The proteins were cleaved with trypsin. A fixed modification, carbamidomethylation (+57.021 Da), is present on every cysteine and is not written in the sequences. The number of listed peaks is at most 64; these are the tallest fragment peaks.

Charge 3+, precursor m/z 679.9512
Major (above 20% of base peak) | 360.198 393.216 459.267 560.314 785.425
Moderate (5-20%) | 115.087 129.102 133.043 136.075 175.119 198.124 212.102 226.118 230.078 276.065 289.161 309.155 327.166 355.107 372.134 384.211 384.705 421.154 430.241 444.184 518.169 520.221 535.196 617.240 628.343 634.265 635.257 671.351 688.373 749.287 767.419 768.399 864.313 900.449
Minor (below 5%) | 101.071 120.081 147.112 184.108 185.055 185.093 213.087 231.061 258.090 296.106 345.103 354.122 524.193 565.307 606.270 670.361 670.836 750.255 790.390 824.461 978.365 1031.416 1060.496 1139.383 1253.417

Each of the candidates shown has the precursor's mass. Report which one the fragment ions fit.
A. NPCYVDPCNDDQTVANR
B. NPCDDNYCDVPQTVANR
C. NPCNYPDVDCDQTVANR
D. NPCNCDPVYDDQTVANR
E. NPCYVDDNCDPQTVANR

(E)

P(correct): 0.99
Assignments: 101.071 imm Q | 133.043 imm C(cam) | 136.075 imm Y | 175.119 y1 | 184.108 a2 | 185.093 int DP-CO | 198.124 int PQ-CO | 212.102 b2 | 213.087 int DP | 226.118 int PQ | 230.078 int DN | 231.061 int DD | 258.090 int PC | 276.065 int CD | 289.161 y2 | 309.155 int PQT-H2O | 327.166 int PQT | 345.103 int DDN | 354.122 b3-H2O | 355.107 b3-NH3 | 360.198 y3 | 372.134 b3 | 384.211 y7-H2O++ | 384.705 y7-NH3++ | 393.216 y7++ | 421.154 int PCY | 459.267 y4 | 518.169 b4-NH3 | 520.221 int PCYV | 535.196 b4 | 560.314 y5 | 606.270 a5 | 617.240 b5-NH3 | 634.265 b5 | 670.361 y6-H2O | 671.351 y6-NH3 | 688.373 y6 | 749.287 b6 | 767.419 y7-H2O | 768.399 y7-NH3 | 785.425 y7 | 864.313 b7 | 900.449 y8 | 978.365 b8 | 1253.417 b10